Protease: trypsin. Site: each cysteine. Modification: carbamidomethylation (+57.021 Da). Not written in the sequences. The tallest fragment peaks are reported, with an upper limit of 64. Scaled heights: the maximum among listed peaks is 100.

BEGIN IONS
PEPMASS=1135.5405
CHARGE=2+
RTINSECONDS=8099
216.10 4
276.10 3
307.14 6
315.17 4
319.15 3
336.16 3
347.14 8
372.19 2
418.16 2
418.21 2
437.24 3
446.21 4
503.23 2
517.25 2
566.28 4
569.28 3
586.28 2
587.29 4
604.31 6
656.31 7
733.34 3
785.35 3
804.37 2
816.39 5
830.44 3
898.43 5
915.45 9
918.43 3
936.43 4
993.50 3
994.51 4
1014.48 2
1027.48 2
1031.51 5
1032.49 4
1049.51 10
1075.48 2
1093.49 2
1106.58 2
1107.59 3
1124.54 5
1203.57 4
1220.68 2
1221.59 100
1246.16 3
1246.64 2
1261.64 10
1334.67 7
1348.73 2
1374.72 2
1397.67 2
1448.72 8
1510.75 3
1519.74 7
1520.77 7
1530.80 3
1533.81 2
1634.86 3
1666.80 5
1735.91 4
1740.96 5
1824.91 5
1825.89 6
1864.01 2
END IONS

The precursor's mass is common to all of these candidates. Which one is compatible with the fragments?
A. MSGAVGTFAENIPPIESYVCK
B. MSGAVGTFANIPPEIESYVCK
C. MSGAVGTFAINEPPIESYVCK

B = MSGAVGTFANIPPEIESYVCK.

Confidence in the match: very strong, 99%
Peak annotations:
internal SGA: 216.10
b_3: 276.10
y_2: 307.14
internal SGAV: 315.17
a_4: 319.15
b_4: 347.14
a_5: 418.21
internal IPPE: 437.24
b_5: 446.21
b_6: 503.23
internal PPEIE: 566.28
y_4: 569.28
b_7-H2O: 586.28
y_5: 656.31
b_8-H2O: 733.34
y_6: 785.35
b_9-H2O: 804.37
y_7: 898.43
b_10: 936.43
y_8: 1027.48
b_11-H2O: 1031.51
b_11-NH3: 1032.49
b_11: 1049.51
y_9: 1124.54
y_10-H2O: 1203.57
y_10: 1221.59
y_11: 1334.67
y_12: 1448.72
y_13: 1519.74
y_14: 1666.80
y_16: 1824.91
Another precursor seems to contribute: TAYAGATTGQQLLYALDEQVR (2+, m/z 1135.08): b_3 336.16, y_7 830.44, y_8 993.50, b_15 1510.75